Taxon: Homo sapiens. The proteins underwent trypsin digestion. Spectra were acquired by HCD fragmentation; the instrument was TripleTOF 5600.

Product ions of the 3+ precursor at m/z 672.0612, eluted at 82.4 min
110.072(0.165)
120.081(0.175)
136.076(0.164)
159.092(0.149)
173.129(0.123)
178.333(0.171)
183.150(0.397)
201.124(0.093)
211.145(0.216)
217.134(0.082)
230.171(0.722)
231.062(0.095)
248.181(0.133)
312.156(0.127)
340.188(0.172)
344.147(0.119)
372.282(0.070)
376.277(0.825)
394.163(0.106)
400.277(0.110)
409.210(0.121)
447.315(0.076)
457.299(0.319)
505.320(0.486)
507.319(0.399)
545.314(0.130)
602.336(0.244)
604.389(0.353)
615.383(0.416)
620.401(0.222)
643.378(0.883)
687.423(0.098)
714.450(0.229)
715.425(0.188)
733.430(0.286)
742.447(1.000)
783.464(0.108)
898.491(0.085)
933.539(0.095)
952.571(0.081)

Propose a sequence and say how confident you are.
(+229.16)-GIGWVPIESLEVEK(+229.16) (0.99)

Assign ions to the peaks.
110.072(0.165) ?
120.081(0.175) ?
136.076(0.164) ?
159.092(0.149) imm(W)
173.129(0.123) internal-SL-CO
178.333(0.171) ?
183.150(0.397) internal-PI-CO
201.124(0.093) internal-SL
211.145(0.216) internal-PI
217.134(0.082) ?
230.171(0.722) whole tag
231.062(0.095) ?
248.181(0.133) ?
312.156(0.127) ?
340.188(0.172) internal-PIE
344.147(0.119) ?
372.282(0.070) a2
376.277(0.825) y1
394.163(0.106) ?
400.277(0.110) b2
409.210(0.121) ?
447.315(0.076) ?
457.299(0.319) b3
505.320(0.486) y2
507.319(0.399) ?
545.314(0.130) ?
602.336(0.244) ?
604.389(0.353) y3
615.383(0.416) a4
620.401(0.222) ?
643.378(0.883) b4
687.423(0.098) ?
714.450(0.229) a5
715.425(0.188) y4-H2O
733.430(0.286) y4
742.447(1.000) b5
783.464(0.108) ?
898.491(0.085) ?
933.539(0.095) ?
952.571(0.081) ?

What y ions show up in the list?
y1, y2, y3 and y4.